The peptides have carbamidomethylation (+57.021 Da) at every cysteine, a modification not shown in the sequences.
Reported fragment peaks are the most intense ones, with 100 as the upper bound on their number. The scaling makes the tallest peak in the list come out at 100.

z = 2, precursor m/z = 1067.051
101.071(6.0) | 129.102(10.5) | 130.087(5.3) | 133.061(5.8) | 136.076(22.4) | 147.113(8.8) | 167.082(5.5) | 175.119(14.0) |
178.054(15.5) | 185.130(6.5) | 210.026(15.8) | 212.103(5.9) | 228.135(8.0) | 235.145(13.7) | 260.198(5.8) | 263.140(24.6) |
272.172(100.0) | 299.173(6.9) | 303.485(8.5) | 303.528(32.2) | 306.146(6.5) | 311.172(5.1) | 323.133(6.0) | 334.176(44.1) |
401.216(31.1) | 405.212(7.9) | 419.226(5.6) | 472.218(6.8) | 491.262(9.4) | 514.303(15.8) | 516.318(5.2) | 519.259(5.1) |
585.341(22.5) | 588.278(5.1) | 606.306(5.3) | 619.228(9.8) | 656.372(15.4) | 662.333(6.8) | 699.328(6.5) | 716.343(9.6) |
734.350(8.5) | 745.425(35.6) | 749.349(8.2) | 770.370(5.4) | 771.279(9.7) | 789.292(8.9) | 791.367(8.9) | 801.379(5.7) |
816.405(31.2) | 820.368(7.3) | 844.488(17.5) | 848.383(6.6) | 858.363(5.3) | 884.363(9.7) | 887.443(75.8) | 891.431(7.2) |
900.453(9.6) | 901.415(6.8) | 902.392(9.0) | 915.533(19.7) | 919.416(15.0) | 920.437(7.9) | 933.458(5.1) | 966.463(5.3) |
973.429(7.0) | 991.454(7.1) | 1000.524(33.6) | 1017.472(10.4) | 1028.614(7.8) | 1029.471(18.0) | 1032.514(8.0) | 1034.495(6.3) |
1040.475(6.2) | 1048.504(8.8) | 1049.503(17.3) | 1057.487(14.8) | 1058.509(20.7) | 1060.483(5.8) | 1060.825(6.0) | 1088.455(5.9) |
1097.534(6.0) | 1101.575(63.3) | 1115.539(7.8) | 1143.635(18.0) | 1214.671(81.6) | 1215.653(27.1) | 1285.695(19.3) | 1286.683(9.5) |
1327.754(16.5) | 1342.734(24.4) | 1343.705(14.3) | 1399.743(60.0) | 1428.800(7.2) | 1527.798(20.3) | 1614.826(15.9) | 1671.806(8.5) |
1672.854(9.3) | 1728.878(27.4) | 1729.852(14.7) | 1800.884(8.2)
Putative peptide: VYAAGGSQGGALTIACAALEPR (99%)
Chemical formula: C91H149N27O30S | Monoisotopic mass: 2132.0684 Da | Share of listed intensity explained: 59% | Bonds covered: 19 of 21 | Neutral mass: 2132.087 Da | Order not fixed by the main ion series: V1-Y2
Peak annotations: y2 272.172 | y11 1214.671 | y8 887.443 | y10 1101.575 | y14 1399.743 | b3 334.176 | y9 1000.524 | y7 816.405 | y3 401.216 | y18 1728.878 | b2 263.140 | y13 1342.734 | y5 585.341 | imm Y 136.076 | y15 1527.798 | y12 1285.695 | y16 1614.826 | y4 514.303 | y6 656.372 | b11 919.416 | y1 175.119 | a2 235.145 | y19++ 900.453 | b8-H2O 716.343 | a6 491.262 | b11-NH3 902.392 | b9 791.367 | b8 734.350 | b12 1032.514 | b4 405.212 | b13-H2O 1115.539 | a11 891.431 | internal-GGAL 299.173 | b11-H2O 901.415 | b10 848.383 | internal-YAA 306.146 | internal-AL 185.130 | imm Q 101.071 | b7-H2O 588.278 | b6 519.259

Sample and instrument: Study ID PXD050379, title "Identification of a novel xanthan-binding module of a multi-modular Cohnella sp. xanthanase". Sample origin: Cohnella sp. The sample was digested using trypsin. The peptide ions were fragmented by HCD; the mass spectrometer was Q Exactive HF.